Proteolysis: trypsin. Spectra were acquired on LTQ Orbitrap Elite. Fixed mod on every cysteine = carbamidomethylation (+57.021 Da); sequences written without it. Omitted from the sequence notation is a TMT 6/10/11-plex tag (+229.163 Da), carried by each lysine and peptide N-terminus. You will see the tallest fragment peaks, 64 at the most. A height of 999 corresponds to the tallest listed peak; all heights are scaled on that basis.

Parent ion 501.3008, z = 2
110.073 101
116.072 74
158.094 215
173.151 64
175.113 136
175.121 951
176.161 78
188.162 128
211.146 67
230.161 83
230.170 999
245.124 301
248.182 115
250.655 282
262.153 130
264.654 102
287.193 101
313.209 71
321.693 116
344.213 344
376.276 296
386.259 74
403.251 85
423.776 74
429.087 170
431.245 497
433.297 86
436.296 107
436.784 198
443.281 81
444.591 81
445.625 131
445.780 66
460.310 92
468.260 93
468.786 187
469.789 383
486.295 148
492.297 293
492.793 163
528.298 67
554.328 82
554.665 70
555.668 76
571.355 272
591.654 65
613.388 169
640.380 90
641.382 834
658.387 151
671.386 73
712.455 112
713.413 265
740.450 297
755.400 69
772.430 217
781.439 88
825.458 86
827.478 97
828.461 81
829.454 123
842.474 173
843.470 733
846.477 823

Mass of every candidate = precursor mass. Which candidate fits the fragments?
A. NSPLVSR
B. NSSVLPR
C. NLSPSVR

A: NSPLVSR.

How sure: 98%
Fragment ions:
ion	m/z
y1-NH3	158.09
y1	175.12
whole tag	230.17
y2-NH3	245.12
y2	262.15
b1	344.21
a2	403.25
b2	431.25
precursor-H2O^2+	492.30
b3	528.30
y5-NH3	554.33
y5	571.36
a4	613.39
y6-H2O	640.38
b4	641.38
y6	658.39
a5	712.46
b5	740.45
b6	827.48